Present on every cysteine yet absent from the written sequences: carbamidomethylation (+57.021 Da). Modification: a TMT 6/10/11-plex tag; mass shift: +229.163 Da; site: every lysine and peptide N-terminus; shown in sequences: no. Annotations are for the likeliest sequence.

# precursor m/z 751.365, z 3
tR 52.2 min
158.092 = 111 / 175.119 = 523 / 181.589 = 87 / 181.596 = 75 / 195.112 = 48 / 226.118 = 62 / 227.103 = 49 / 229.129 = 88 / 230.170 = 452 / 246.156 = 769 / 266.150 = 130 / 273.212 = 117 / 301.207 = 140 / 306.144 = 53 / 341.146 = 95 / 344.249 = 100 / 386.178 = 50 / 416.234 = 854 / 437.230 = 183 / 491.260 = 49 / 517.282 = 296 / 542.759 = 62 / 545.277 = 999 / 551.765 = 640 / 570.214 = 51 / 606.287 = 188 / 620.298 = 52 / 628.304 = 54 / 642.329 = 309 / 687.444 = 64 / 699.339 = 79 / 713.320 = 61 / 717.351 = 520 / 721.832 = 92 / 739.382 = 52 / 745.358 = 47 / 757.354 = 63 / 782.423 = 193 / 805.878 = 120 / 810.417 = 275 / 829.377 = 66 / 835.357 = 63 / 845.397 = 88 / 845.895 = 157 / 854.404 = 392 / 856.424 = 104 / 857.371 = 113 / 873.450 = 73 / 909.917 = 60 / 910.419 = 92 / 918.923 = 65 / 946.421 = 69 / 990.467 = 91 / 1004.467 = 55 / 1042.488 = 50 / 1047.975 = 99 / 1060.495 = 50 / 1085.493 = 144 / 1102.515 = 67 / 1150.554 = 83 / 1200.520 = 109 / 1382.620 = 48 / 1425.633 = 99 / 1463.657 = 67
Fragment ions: 175.119 y1 | 246.156 y2 | 620.298 y6 | 717.351 y7 | 873.450 y8 | 437.230 y8 2+ | 1102.515 y11 | 551.765 y11 2+ | 721.832 y14 2+ | 757.354 y15 2+ | 805.878 y16 2+ | 854.404 y17 2+ | 918.923 y18 2+ | 301.207 b1 | 416.234 b2 | 545.277 b3 | 642.329 b4 | 739.382 b5 | 810.417 b6 | 1150.554 b9 | 158.092 y1-NH3 | 229.129 y2-NH3 | 699.339 y7-H2O | 856.424 y8-NH3 | 1085.493 y11-NH3 | 542.759 y11-H2O 2+ | 1200.520 y12-NH3 | 1425.633 y14-NH3 | 713.320 y14-NH3 2+ | 845.397 y17-H2O 2+ | 845.895 y17-NH3 2+ | 909.917 y18-H2O 2+ | 910.419 y18-NH3 2+ | 273.212 a1 | 517.282 a3 | 782.423 a6 | 745.358 precursor-H2O 3+ | 195.112 int(PP) | 226.118 int(PQ) | 227.103 int(EP) | 266.150 int(PPA) | 341.146 int(PQD) | 386.178 int(GGDR) | 491.260 int(PPAPQ) | 570.214 int(PQDGGD) | 606.287 int(PPAPQD) | 230.170 intact tag
Sequence: ADEPPAPQDGGDRPSASEAR, probability 99%

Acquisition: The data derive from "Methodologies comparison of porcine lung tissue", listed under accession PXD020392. Organism(s): Sus scrofa domesticus. Sample conditions: material: lung tissue; tmt mix: control and hydrogen sulfide inhalation lung samples; fraction: fraction 4. Protease: trypsin. Instrument: Orbitrap Fusion Lumos; fragmentation: HCD.